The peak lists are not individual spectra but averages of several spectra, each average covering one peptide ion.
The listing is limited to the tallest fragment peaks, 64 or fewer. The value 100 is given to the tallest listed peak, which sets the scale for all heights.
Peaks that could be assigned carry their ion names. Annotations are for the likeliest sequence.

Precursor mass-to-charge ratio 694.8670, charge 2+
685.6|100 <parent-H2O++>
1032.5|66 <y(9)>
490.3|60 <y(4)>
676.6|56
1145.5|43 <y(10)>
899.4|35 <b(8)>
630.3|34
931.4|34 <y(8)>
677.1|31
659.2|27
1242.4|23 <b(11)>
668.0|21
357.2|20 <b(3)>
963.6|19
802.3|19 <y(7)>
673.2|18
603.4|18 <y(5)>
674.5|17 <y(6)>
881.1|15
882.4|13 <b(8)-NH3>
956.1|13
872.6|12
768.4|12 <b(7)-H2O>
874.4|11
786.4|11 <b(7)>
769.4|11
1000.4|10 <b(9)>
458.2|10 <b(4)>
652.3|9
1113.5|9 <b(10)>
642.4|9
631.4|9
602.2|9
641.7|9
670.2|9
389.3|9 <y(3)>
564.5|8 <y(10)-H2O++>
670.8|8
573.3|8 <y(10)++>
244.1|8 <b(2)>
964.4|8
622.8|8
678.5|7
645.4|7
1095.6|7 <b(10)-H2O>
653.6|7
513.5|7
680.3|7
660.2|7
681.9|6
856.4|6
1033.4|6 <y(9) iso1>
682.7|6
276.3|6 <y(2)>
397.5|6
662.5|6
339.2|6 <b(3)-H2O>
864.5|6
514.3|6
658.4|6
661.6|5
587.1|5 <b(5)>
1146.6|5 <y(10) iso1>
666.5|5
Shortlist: {"NELTEQAITLEK": 0.99}
Modified residues: none; Monoisotopic mass: 1387.7195 Da; Share of listed intensity explained: 56%; Bond coverage: 10 of 11; Organism: Schizosaccharomyces pombe

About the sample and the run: The biological material was derived from Schizosaccharomyces pombe. Fragmented by CID. MS2 resolution: low (0.5 m/z tolerance).